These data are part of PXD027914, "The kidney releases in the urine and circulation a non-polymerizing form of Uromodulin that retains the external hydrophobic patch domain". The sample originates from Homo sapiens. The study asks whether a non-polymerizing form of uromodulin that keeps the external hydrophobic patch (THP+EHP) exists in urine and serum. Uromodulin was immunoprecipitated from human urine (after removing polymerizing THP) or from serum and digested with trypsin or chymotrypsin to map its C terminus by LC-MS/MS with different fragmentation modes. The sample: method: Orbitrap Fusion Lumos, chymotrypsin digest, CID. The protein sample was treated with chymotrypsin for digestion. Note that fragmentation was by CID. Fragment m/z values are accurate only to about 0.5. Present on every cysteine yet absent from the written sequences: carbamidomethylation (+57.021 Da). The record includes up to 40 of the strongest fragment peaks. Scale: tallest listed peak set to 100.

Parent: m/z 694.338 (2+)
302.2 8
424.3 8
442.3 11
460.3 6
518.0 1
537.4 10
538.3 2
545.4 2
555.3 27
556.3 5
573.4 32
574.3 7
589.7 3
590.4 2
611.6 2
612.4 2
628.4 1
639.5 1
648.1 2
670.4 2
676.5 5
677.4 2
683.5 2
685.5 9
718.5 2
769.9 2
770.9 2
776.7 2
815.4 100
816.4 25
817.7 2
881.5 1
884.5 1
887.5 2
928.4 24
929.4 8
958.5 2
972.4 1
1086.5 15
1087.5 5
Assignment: SVSSVLPGCAQPW
Conf.: firm, 99%
Modified residues: only the fixed ones; Intensity explained: 83%; Backbone bonds with an ion: 5 of 12; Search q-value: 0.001; Precursor neutral mass: 1386.661 Da
Ion assignments: {"302.2": "y2", "718.5": "y6", "815.4": "y7", "928.4": "y8", "460.3": "b5", "573.4": "b6", "670.4": "b7", "958.5": "b10", "1086.5": "b11", "442.3": "b5-H2O", "555.3": "b6-H2O", "685.5": "precursor-H2O++", "556.3": "b6-H2O iso1", "574.3": "b6 iso1", "816.4": "y7 iso1", "929.4": "y8 iso1", "1087.5": "b11 iso1"}